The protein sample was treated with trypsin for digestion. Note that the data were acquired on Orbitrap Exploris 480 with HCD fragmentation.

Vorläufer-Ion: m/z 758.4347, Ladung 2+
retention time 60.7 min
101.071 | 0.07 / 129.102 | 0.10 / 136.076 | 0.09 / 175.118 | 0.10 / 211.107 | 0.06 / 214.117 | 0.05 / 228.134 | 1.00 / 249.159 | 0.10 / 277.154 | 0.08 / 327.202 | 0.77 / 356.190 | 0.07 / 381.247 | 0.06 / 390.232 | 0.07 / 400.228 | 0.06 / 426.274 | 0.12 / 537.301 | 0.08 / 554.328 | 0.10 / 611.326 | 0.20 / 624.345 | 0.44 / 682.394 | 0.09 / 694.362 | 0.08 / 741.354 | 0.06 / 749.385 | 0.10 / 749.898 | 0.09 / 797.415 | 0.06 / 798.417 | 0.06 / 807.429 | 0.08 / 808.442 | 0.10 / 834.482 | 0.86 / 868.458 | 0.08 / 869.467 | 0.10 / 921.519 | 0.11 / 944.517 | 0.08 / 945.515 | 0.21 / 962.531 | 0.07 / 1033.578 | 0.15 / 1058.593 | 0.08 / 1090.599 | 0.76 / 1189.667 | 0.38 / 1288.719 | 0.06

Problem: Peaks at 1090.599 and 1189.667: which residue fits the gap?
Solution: It works out to 99.068, which fits valine (V) (residue mass 99.068).

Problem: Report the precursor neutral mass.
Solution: Result 1514.855 Da; calc: (m/z − 1.00728) × 2.

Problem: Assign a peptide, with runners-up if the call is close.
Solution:
  LNVVGAQPLPHGSVK, 0.99

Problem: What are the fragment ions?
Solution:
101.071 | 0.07 [imm Q] / 129.102 | 0.10 [y1-H2O] / 136.076 | 0.09 [n/a] / 175.118 | 0.10 [n/a] / 211.107 | 0.06 [b2-NH3] / 214.117 | 0.05 [int NV] / 228.134 | 1.00 [b2] / 249.159 | 0.10 [n/a] / 277.154 | 0.08 [n/a] / 327.202 | 0.77 [b3] / 356.190 | 0.07 [int VGAQ] / 381.247 | 0.06 [n/a] / 390.232 | 0.07 [y4] / 400.228 | 0.06 [n/a] / 426.274 | 0.12 [b4] / 537.301 | 0.08 [b6-NH3] / 554.328 | 0.10 [b6] / 611.326 | 0.20 [n/a] / 624.345 | 0.44 [y6] / 682.394 | 0.09 [b7] / 694.362 | 0.08 [n/a] / 741.354 | 0.06 [n/a] / 749.385 | 0.10 [n/a] / 749.898 | 0.09 [n/a] / 797.415 | 0.06 [n/a] / 798.417 | 0.06 [n/a] / 807.429 | 0.08 [n/a] / 808.442 | 0.10 [n/a] / 834.482 | 0.86 [y8] / 868.458 | 0.08 [n/a] / 869.467 | 0.10 [n/a] / 921.519 | 0.11 [n/a] / 944.517 | 0.08 [n/a] / 945.515 | 0.21 [y9-NH3] / 962.531 | 0.07 [n/a] / 1033.578 | 0.15 [y10] / 1058.593 | 0.08 [n/a] / 1090.599 | 0.76 [y11] / 1189.667 | 0.38 [y12] / 1288.719 | 0.06 [n/a]

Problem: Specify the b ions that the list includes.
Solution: b2, b3, b4, b6 and b7.

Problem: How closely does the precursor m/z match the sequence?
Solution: The mass error is -1.4 ppm, as the calculated m/z is 758.4357.